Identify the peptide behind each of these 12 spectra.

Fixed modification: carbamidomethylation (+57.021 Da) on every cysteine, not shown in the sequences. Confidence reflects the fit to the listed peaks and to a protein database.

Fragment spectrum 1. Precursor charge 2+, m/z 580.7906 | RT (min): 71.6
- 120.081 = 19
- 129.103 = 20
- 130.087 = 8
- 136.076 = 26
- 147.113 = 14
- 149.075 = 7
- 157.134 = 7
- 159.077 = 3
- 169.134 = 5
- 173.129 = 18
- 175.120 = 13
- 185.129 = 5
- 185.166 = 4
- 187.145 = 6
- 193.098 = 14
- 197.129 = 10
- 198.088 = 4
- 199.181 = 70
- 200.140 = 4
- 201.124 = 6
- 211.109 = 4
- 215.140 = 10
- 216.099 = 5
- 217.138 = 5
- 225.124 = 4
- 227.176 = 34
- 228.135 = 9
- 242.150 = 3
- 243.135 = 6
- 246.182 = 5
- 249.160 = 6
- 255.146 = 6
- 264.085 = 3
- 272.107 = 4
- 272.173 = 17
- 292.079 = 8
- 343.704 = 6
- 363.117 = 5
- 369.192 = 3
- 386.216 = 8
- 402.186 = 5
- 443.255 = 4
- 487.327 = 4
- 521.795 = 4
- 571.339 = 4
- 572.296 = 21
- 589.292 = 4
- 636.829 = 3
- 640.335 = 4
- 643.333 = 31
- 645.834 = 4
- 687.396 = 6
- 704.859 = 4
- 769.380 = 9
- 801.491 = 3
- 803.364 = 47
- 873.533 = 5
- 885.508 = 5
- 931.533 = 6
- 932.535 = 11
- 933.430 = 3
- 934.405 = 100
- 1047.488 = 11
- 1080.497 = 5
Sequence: IIMCAWNPR
P(correct): 99%
Not ruled out: none in contention
Modified residues: only the fixed ones | Molecular formula: C51H81N15O12S2 | Precursor mass error: +3.1 ppm | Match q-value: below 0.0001
Identified fragments: {"y1": 175.120, "y2": 272.173, "y3": 386.216, "y4": 572.296, "y5": 643.333, "y6": 803.364, "y6(2+)": 402.186, "y7": 934.405, "y8": 1047.488, "b2": 227.176, "b5": 589.292, "y2-NH3": 255.146, "y3-NH3": 369.192, "a2": 199.181, "int. MC-CO": 264.085, "int. MC": 292.079, "int. MCA": 363.117}

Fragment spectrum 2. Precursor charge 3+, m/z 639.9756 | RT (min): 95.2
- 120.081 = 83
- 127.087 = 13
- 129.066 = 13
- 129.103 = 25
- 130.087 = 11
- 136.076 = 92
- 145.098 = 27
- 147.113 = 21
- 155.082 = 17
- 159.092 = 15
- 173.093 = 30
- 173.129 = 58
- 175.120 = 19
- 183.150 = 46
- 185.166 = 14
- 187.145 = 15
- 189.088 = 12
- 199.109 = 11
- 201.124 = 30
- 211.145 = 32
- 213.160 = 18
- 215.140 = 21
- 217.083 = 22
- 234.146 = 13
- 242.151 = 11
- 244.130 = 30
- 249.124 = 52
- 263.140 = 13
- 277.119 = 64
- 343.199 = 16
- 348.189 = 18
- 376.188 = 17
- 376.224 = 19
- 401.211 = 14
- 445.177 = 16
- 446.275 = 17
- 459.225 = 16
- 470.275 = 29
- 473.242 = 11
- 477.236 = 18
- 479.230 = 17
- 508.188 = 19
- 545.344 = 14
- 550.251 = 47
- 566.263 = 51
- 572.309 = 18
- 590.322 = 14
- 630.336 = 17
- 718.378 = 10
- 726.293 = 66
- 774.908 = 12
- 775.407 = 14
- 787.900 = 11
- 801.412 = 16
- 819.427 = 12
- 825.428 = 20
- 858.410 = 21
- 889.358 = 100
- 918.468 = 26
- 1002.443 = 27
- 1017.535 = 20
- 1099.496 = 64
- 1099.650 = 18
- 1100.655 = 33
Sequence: FEVTLQTPLYCSMNSK
P(correct): 99%
Not ruled out: none in contention
Modified residues: only the fixed ones | Molecular formula: C84H132N20O27S2 | Precursor mass error: +2.0 ppm | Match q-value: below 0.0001
Identified fragments: {"y1": 147.113, "y2": 234.146, "y3": 348.189, "y4": 479.230, "y5": 566.263, "y6": 726.293, "y7": 889.358, "y8": 1002.443, "y9": 1099.496, "y9(2+)": 550.251, "b2": 277.119, "b3": 376.188, "b4": 477.236, "b5": 590.322, "b6": 718.378, "b7": 819.427, "y1-H2O": 129.103, "y1-NH3": 130.087, "b4-H2O": 459.225, "b5-H2O": 572.309, "b7-H2O": 801.412, "a2": 249.124, "int. VT-CO": 173.129, "int. PL-CO": 183.150, "int. TL-CO": 187.145, "int. TP": 199.109, "int. VT": 201.124, "int. PL": 211.145, "int. TL": 215.140, "int. LQ": 242.151, "int. TLQ": 343.199, "imm. F": 120.081, "imm. Y": 136.076}

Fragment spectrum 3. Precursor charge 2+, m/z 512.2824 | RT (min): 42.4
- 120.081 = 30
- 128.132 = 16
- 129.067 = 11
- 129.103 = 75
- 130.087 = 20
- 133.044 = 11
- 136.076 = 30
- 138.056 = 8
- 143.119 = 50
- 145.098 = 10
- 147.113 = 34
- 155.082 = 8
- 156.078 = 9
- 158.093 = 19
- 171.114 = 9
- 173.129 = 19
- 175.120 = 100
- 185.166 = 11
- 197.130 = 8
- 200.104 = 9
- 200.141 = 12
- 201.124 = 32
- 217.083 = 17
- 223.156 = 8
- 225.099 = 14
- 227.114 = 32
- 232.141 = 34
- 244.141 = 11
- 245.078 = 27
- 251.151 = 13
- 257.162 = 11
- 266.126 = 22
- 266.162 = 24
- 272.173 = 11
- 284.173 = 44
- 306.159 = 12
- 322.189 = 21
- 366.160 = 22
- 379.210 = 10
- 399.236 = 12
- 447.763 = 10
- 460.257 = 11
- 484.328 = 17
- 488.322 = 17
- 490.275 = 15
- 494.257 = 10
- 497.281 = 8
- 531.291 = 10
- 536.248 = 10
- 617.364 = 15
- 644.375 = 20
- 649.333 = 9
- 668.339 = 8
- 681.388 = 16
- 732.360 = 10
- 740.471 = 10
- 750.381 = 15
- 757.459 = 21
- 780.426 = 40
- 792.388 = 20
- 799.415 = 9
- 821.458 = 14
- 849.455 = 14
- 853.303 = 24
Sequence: SRYELTVR
P(correct): 99%
Not ruled out: none in contention
Modified residues: none | Molecular formula: C44H74N14O14 | Precursor mass error: -0.6 ppm | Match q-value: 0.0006
Identified fragments: {"y1": 175.120, "y4": 488.322, "y5": 617.364, "y6": 780.426, "b2": 244.141, "b4": 536.248, "b5": 649.333, "b6": 750.381, "b7": 849.455, "y1-NH3": 158.093, "y2-NH3": 257.162, "y7-NH3(2+)": 460.257, "b2-NH3": 227.114, "a3": 379.210, "a7": 821.458, "imm. Y": 136.076}

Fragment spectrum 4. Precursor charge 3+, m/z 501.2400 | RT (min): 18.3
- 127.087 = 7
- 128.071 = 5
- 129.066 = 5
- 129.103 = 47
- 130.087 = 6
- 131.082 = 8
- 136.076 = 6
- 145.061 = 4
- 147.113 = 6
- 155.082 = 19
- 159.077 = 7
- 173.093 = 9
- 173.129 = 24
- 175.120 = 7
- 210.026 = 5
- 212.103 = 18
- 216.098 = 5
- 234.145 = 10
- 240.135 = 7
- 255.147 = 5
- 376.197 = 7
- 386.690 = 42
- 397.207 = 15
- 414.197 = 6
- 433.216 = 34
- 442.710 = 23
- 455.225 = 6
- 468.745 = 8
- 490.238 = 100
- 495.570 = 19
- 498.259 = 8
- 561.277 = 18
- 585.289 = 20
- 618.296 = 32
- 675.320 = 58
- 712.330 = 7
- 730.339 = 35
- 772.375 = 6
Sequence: SGAKEEAGPGGAGGGGSR
P(correct): 99%
Not ruled out: none in contention
Modified residues: none | Molecular formula: C58H96N22O25 | Precursor mass error: +4.3 ppm | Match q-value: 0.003
Identified fragments: {"y1": 175.120, "y4": 376.197, "y5": 433.216, "y6": 490.238, "y7": 561.277, "y8": 618.296, "y9": 675.320, "y10": 772.375, "y10(2+)": 386.690, "b2": 145.061, "b3": 216.098, "b8": 730.339, "b9(2+)": 414.197, "b10(2+)": 442.710, "b5-H2O": 455.225, "b8-H2O": 712.330, "int. GP-CO": 127.087, "int. GA": 129.066, "int. GP": 155.082, "int. GPG": 212.103}

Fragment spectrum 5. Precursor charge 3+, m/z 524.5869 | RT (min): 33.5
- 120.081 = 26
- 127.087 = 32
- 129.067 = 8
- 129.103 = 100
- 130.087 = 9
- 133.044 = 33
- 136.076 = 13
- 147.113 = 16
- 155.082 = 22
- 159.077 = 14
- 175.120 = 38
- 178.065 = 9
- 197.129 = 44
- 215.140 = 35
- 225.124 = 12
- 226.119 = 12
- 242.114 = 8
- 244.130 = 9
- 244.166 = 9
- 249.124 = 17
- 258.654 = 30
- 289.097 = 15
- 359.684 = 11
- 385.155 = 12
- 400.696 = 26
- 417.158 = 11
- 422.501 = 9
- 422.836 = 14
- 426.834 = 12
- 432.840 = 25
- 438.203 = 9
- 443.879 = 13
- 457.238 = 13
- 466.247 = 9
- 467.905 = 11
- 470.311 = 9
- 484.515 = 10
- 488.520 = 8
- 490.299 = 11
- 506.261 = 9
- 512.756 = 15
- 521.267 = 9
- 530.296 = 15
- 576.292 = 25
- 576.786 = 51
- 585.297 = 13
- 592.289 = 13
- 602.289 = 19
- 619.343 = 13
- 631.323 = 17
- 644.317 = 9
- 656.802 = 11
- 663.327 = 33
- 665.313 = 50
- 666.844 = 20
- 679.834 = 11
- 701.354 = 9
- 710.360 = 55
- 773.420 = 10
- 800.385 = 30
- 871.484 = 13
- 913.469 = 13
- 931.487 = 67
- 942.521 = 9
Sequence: ELCQQIHAECKR
P(correct): 99%
Not ruled out: none in contention
Modified residues: only the fixed ones | Molecular formula: C63H106N22O21S2 | Precursor mass error: +2.8 ppm | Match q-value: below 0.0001
Identified fragments: {"y1": 175.120, "y4": 592.289, "y5": 663.327, "y6": 800.385, "y6(2+)": 400.696, "y7": 913.469, "y7(2+)": 457.238, "y8(2+)": 521.267, "y9(2+)": 585.297, "y10(2+)": 665.313, "y10(3+)": 443.879, "y8-NH3(2+)": 512.756, "y9-H2O(2+)": 576.292, "y9-NH3(2+)": 576.786, "y10-NH3(2+)": 656.802, "b2-H2O": 225.124, "b3-H2O": 385.155, "a2": 215.140, "int. CQQ": 417.158, "imm. C(cam)": 133.044}

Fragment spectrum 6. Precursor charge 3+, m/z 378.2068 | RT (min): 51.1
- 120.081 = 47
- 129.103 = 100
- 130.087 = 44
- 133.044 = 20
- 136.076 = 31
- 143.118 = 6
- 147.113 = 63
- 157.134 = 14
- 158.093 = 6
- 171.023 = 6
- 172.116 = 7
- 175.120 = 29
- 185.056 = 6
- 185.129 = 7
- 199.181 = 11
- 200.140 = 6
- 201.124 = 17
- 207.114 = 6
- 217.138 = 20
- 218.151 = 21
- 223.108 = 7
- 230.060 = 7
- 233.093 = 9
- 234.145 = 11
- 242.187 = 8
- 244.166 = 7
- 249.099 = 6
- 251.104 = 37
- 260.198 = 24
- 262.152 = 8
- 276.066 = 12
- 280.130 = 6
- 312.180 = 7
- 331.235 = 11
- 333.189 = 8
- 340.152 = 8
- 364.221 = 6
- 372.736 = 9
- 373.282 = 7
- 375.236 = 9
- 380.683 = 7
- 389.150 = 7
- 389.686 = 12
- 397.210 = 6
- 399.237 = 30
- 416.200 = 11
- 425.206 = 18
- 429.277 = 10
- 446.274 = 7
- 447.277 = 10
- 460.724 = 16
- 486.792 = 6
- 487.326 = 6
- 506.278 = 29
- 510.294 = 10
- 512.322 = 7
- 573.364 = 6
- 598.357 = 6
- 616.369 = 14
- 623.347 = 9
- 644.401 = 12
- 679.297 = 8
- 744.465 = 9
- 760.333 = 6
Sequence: CDLKENLLK
P(correct): 99%
Not ruled out: none in contention
Modified residues: only the fixed ones | Molecular formula: C48H85N13O16S | Precursor mass error: +2.4 ppm | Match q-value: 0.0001
Identified fragments: {"y1": 147.113, "y2": 260.198, "y3": 373.282, "y4": 487.326, "y4(2+)": 244.166, "y5": 616.369, "y6": 744.465, "y6(2+)": 372.736, "y7(2+)": 429.277, "y8(2+)": 486.792, "b2": 276.066, "b3": 389.150, "b6": 760.333, "y1-H2O": 129.103, "y1-NH3": 130.087, "y2-H2O": 242.187, "y5-H2O": 598.357, "y6-NH3(2+)": 364.221, "a1": 133.044}

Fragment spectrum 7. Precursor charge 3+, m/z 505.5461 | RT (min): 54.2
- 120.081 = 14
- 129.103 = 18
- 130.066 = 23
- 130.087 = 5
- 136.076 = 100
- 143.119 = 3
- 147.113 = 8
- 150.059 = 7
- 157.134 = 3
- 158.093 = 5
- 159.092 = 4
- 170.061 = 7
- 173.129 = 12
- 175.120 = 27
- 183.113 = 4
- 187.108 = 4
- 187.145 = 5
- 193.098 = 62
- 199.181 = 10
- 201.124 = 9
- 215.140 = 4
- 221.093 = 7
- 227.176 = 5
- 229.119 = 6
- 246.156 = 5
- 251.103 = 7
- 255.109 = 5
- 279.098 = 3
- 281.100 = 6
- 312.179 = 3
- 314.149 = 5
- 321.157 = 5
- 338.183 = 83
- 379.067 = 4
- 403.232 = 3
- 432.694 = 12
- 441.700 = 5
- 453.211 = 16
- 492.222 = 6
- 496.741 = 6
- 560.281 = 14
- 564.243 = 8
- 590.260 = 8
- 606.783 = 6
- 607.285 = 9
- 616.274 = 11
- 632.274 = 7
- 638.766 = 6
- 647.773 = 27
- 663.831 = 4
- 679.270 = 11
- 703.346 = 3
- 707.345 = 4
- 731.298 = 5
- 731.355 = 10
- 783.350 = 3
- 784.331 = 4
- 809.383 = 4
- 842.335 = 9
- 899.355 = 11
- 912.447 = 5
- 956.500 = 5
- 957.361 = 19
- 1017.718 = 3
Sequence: GYDRYEDYDYR
P(correct): 99%
Not ruled out: none in contention
Modified residues: none | Molecular formula: C67H87N17O24 | Precursor mass error: +3.6 ppm | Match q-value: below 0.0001
Identified fragments: {"y1": 175.120, "y2": 338.183, "y3": 453.211, "y4": 616.274, "y5": 731.298, "y8(2+)": 590.260, "y9(2+)": 647.773, "b2": 221.093, "b4": 492.222, "b6": 784.331, "b7": 899.355, "y1-NH3": 158.093, "y2-NH3": 321.157, "y6-H2O": 842.335, "y9-H2O(2+)": 638.766, "a2": 193.098, "int. YD-CO": 251.103, "int. YD": 279.098, "int. DRYE": 564.243, "imm. Y": 136.076}

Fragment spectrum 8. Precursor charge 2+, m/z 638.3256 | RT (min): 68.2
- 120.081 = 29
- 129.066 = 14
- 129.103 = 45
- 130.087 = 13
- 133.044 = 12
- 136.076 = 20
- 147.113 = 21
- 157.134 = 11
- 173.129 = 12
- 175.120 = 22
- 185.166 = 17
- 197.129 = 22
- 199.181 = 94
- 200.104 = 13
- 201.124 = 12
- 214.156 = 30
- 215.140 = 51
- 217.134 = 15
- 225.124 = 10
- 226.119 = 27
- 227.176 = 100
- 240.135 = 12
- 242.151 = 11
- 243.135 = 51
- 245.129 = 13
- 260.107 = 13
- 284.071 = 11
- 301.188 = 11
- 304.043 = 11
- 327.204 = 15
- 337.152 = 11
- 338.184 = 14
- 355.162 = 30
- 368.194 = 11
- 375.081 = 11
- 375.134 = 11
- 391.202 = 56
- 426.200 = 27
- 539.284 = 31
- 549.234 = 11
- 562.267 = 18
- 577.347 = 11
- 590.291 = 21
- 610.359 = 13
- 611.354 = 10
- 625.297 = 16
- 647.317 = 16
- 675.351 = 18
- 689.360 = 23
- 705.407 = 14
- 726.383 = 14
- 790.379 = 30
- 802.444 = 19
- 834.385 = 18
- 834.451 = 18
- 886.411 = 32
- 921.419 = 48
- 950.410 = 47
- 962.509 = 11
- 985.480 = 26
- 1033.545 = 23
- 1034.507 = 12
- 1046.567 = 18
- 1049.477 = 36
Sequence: LLVCDLGNPM[Oxidation]K
P(correct): 99%
Not ruled out: none in contention
Modified residues: oxidation on M10 | Molecular formula: C54H94N14O17S2 | Precursor mass error: +0.3 ppm | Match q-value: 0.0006
Identified fragments: {"y1": 147.113, "y3": 391.202, "y5": 562.267, "y6": 675.351, "y6(2+)": 338.184, "y7": 790.379, "y8": 950.410, "y9": 1049.477, "b2": 227.176, "y1-H2O": 129.103, "y1-NH3": 130.087, "y3-CH4SO": 327.204, "y6-CH4SO": 611.354, "y7-CH4SO": 726.383, "y8-CH4SO": 886.411, "y9-CH4SO": 985.480, "a2": 199.181, "int. VCD": 375.134, "imm. C(cam)": 133.044}

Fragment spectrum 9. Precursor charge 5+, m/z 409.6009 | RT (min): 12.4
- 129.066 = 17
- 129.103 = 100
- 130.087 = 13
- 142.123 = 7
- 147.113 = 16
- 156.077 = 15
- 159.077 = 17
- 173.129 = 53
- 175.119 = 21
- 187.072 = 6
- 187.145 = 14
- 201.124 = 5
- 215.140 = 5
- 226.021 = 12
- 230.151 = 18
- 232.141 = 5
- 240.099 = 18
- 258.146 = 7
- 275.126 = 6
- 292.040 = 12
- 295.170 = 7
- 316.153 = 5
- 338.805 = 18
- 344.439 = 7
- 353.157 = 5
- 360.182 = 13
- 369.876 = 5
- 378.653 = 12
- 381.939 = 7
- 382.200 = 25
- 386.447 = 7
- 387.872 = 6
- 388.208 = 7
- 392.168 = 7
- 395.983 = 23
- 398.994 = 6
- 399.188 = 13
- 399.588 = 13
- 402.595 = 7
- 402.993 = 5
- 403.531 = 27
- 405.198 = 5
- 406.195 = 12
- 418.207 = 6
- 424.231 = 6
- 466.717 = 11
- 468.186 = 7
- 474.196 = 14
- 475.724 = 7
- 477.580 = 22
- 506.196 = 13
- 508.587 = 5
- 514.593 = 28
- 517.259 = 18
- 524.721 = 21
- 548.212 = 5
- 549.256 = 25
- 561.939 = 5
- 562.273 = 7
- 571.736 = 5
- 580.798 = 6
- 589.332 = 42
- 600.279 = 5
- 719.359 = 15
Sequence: QQNDQNRPSEKGEKEEK
P(correct): 90%
Not ruled out: none in contention
Modified residues: none | Molecular formula: C81H134N28O34 | Precursor mass error: +3.1 ppm | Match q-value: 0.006
Identified fragments: {"y1": 147.113, "y3": 405.198, "y6": 719.359, "y6(2+)": 360.182, "y7(2+)": 424.231, "y10(2+)": 580.798, "y12(3+)": 477.580, "y1-H2O": 129.103, "y1-NH3": 130.087, "y2-H2O": 258.146, "b2-NH3": 240.099, "b3-H2O": 353.157, "b4-H2O": 468.186, "parent-NH3(5+)": 406.195}

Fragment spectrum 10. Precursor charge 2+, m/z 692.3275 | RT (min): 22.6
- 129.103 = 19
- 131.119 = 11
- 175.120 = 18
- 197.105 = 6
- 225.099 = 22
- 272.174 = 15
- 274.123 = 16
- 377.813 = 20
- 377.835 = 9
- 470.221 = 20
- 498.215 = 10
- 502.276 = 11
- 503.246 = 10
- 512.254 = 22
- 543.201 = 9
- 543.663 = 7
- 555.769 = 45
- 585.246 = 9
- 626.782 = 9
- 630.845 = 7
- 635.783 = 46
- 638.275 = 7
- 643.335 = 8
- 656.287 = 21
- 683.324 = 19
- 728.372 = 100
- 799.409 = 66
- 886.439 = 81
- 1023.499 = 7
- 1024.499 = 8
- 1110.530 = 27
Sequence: ICSHSAPEQQAR
P(correct): 99%
Not ruled out: none in contention
Modified residues: only the fixed ones | Molecular formula: C55H90N20O20S | Precursor mass error: +3.1 ppm | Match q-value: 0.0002
Identified fragments: {"y1": 175.120, "y4": 502.276, "y6": 728.372, "y7": 799.409, "y8": 886.439, "y9": 1023.499, "y9(2+)": 512.254, "y10": 1110.530, "y10(2+)": 555.769, "y11(2+)": 635.783, "b2": 274.123, "b4": 498.215, "b5": 585.246, "b6": 656.287, "y9-H2O(2+)": 503.246, "y11-H2O(2+)": 626.782, "b6-H2O": 638.275, "a4": 470.221, "parent-H2O(2+)": 683.324, "int. SH-CO": 197.105, "int. SH": 225.099, "y9 iso1": 1024.499}

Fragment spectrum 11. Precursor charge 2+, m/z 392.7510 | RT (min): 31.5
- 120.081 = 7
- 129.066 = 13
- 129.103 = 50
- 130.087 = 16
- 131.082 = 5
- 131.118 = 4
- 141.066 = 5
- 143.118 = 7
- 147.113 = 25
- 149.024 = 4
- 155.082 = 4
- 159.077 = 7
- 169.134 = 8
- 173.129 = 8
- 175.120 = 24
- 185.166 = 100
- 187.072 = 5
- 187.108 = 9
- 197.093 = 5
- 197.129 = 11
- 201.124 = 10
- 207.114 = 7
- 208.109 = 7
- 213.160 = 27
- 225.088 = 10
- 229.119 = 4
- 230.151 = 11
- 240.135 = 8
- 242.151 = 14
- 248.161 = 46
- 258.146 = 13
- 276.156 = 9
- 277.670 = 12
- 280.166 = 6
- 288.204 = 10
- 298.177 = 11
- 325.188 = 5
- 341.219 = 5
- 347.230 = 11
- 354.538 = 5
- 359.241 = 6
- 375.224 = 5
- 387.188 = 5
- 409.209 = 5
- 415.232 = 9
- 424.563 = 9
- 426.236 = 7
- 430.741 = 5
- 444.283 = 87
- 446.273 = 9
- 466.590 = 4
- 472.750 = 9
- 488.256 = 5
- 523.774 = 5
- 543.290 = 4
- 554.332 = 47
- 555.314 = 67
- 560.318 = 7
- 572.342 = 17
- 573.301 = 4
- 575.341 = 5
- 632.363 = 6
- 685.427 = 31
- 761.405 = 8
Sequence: VLQPVTK
P(correct): 99%
Not ruled out: none in contention
Modified residues: none | Molecular formula: C36H65N9O10 | Precursor mass error: +2.6 ppm | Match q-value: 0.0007
Identified fragments: {"y1": 147.113, "y2": 248.161, "y3": 347.230, "y4": 444.283, "y5": 572.342, "y6": 685.427, "b2": 213.160, "b3": 341.219, "y1-H2O": 129.103, "y1-NH3": 130.087, "y2-H2O": 230.151, "y5-H2O": 554.332, "y5-NH3": 555.314, "y5-H2O(2+)": 277.670, "a2": 185.166, "int. PV-CO": 169.134, "int. VT-CO": 173.129, "int. PV": 197.129, "int. VT": 201.124, "int. LQ": 242.151, "int. PVT-H2O": 280.166, "int. PVT": 298.177, "int. QPV": 325.188, "int. QPVT": 426.236}

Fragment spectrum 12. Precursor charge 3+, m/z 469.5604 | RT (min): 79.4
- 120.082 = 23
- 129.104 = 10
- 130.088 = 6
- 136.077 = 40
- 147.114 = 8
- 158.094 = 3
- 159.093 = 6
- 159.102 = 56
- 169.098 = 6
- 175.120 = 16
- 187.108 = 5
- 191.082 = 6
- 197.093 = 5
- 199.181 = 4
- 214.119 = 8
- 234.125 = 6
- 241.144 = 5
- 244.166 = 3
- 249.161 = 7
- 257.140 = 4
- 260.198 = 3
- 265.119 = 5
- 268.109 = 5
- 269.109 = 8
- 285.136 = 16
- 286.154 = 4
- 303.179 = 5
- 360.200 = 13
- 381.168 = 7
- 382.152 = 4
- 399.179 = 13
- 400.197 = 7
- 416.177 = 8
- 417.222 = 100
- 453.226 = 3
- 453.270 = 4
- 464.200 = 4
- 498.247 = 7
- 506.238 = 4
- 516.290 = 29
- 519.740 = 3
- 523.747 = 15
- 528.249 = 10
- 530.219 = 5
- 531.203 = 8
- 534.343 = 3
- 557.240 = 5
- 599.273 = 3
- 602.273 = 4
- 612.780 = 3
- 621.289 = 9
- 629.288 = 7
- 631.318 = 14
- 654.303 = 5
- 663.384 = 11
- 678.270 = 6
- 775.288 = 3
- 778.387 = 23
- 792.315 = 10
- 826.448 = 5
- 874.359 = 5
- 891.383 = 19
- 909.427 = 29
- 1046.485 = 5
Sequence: VNFHMFDVGGQR
P(correct): 99%
Not ruled out: none in contention
Modified residues: none | Molecular formula: C62H91N19O17S | Precursor mass error: +2.3 ppm | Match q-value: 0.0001
Identified fragments: {"y1": 175.120, "y2": 303.179, "y3": 360.200, "y4": 417.222, "y5": 516.290, "y6": 631.318, "y7": 778.387, "y8": 909.427, "y9": 1046.485, "y9(2+)": 523.747, "y11(2+)": 654.303, "b2": 214.119, "b4": 498.247, "b5": 629.288, "b7": 891.383, "y1-NH3": 158.094, "y2-NH3": 286.154, "y4-NH3": 400.197, "b2-NH3": 197.093, "b7-NH3": 874.359, "int. FH-CO": 257.140, "int. HM": 269.109, "int. FH": 285.136, "int. NFH": 399.179, "int. FHM": 416.177, "int. NFHM": 530.219, "int. HMFD": 531.203, "imm. F": 120.082}

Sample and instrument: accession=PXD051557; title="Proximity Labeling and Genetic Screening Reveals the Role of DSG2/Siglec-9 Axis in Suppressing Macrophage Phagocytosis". The sample was taken from Homo sapiens. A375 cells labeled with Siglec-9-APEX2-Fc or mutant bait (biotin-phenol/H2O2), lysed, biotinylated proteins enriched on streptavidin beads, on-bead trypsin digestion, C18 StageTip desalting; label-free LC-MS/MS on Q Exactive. Cleaved with trypsin. Which instrument and fragmentation? Q Exactive and HCD.